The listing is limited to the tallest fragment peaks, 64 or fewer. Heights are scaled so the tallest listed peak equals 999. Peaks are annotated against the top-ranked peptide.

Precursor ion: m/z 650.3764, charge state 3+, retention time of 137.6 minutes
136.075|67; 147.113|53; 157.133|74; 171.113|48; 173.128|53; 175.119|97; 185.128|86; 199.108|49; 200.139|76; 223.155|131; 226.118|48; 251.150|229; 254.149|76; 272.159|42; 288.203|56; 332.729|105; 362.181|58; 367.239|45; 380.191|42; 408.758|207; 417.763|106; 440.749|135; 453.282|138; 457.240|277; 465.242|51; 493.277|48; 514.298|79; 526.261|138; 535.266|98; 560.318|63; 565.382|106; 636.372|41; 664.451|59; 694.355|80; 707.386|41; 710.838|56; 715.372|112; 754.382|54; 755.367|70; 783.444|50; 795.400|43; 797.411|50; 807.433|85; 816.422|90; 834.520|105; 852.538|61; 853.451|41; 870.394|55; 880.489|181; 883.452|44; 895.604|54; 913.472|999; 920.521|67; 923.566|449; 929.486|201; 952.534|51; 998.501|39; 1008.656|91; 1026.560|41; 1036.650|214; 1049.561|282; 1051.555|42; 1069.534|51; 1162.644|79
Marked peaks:
157.133: int AI-CO
171.113: int PT-CO
175.119: y1
185.128: int AI
199.108: int PT
288.203: y2
332.729: b6++
417.763: b8-H2O++
453.282: b9-H2O++
457.240: y8++
514.298: y4
565.382: b5
664.451: b6
715.372: y6
816.422: y7
834.520: b8-H2O
852.538: b8
913.472: y8
923.566: b9
1008.656: a10
1026.560: y9
1036.650: b10
Shortlist:
1. RPIVVVSTAIPTSNPELR (99%)
Chemical formula: C86H149N25O26 | Calculated monoisotopic mass: 1948.1106 Da | Explained intensity: 50% | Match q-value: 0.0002 | Neutral mass: 1948.107 Da | Residues the ladder does not order: R1-V5, S7-T8, S13-N14, P15-E16
Apparently also in the isolation window: EAVRPSDDKAPFSALAFK (3+, m/z 650.34): y1 147.113, y6 636.372, b7 755.367, y7 783.444, b8 870.394, y8 880.489, b10 1069.534

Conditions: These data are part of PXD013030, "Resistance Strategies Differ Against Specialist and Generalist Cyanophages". Proteins extracted in 2% SDC with sonication, reduced, alkylated and digested twice with trypsin, desalted on C18 tips; label-free reverse-phase nanoLC (180 min gradient) on a Q Exactive Plus, positive mode, top-10 HCD. Sample conditions: organism: Synechococcus; treatment: cyanophage infection. Peptides were produced with trypsin as the protease. Peptide fragmentation: HCD.